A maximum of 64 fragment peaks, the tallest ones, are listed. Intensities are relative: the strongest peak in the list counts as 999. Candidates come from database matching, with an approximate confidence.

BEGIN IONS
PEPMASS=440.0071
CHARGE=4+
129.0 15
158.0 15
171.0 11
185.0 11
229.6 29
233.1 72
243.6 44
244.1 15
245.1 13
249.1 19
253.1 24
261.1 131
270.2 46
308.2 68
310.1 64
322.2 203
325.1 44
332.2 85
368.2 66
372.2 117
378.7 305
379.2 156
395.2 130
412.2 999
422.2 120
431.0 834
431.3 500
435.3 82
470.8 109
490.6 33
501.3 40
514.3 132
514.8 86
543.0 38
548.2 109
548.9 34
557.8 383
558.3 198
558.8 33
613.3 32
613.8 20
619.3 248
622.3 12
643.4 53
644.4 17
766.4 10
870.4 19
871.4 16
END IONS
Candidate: IRFPESSAIGIKPVSR (confidence 0.99)
PTMs: none | Mass error: -0.1 ppm | Explained intensity: 26% | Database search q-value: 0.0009
Assignments: y4^2 (229.6), b2-17 (253.1), b2 (270.2), b5^2 (322.2), y11^3 (372.2), y7^2 (378.7), y8^2 (435.3), y9^2 (470.8), b9^2 (501.3), y10^2 (514.8), y11^2 (557.8), y12-18^2 (613.3), b5 (643.4), b5 iso1 (644.4)

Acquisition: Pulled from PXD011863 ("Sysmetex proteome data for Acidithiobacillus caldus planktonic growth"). Organism(s): Acidithiobacillus caldus. Recorded for this sample: material: planktonic cells. Digestion protease: trypsin. Spectra from LTQ Orbitrap Elite. Expect fragment mass errors of up to 0.5 m/z.